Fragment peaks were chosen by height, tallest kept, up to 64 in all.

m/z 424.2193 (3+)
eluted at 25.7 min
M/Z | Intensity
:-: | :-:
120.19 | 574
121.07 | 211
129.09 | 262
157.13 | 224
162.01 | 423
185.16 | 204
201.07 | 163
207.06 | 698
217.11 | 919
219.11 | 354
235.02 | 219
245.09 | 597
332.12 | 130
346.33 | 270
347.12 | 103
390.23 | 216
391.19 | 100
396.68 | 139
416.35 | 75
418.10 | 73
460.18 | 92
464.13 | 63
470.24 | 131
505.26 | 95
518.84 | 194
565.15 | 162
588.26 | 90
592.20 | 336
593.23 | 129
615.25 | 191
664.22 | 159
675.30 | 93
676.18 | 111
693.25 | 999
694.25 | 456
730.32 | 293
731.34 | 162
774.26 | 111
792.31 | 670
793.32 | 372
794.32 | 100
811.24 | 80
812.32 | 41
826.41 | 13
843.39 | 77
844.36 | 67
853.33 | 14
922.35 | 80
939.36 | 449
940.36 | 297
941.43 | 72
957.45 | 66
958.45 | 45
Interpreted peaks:
- 129.09: y_1-H2O
- 207.06: a_2
- 235.02: b_2
- 332.12: b_3
- 390.23: y_3
- 396.68: y_7^2
- 418.10: prec-H2O^3
- 470.24: y_8^2
- 505.26: y_4
- 518.84: y_9^2
- 592.20: y_5
- 593.23: y_5 M+1
- 675.30: y_6-H2O
- 693.25: y_6
- 694.25: y_6 M+1
- 792.31: y_7
- 793.32: y_7 M+1
- 922.35: y_8-NH3
- 939.36: y_8
- 940.36: y_8 M+1
Candidate: FSPFVTSDRSK [confident, 99%]
Modified residues: none
Share of listed intensity explained: 49%
Backbone bonds with an ion: 7 of 10
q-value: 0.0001
Precursor neutral mass: 1269.636 Da

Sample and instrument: The analysed material came from Xenopus laevis. Experimental condition: material: egg extract; extract: biotinylated H3.3 N-terminal tail peptide pull-down, streptavidin beads. The digesting enzyme was trypsin. Measured on Orbitrap Fusion (HCD). Low-resolution MS/MS; allow 0.5 m/z on fragment masses.